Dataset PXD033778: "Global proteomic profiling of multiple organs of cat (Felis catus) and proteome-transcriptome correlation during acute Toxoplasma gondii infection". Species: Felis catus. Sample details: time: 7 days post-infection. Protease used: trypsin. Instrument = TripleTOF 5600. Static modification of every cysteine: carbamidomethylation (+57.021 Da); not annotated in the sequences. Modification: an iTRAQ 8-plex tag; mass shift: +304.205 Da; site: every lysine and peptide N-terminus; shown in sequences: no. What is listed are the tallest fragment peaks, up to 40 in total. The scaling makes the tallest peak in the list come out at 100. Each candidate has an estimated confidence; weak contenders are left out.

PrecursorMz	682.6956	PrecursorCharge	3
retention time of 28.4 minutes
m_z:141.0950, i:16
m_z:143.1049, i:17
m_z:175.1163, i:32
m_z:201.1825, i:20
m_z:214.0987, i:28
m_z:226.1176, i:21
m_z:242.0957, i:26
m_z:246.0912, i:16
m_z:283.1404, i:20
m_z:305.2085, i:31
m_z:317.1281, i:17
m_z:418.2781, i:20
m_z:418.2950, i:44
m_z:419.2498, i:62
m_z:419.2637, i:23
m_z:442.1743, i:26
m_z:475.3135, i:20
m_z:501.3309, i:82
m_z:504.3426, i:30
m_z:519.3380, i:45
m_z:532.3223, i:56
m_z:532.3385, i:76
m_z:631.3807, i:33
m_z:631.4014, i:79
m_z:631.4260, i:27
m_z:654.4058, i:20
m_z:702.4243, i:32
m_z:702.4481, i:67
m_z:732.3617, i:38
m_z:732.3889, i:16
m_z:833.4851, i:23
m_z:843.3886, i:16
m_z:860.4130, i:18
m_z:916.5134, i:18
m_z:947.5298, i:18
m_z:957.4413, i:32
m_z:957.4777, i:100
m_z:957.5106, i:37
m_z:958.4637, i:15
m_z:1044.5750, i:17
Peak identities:
- y1, 175.1163
- y7, 732.3617
- y8, 860.4130
- y9, 957.4777
- b1, 419.2498
- b2, 532.3385
- b3, 631.4014
- b4, 702.4481
- b5, 833.4851
- b6, 947.5298
- y8-17, 843.3886
- a2, 504.3426
- internal-PQ, 226.1176
- internal-MN, 246.0912
- internal-PQG, 283.1404
- internal-AMN, 317.1281
First choice: NLVAMNAAPQGLQSGDR
How sure: 99%
Chemical formula: C78[13C]7H144N27[15N]O28S
Error: +0.9 ppm
Explained intensity: 47%
Backbone bonds with an ion: 10 of 16
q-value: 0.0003
Protein match: Amine oxidase (AOC3, A0ABI7X855)
Location: 207-223
Order not shown by the fragments: G11-D16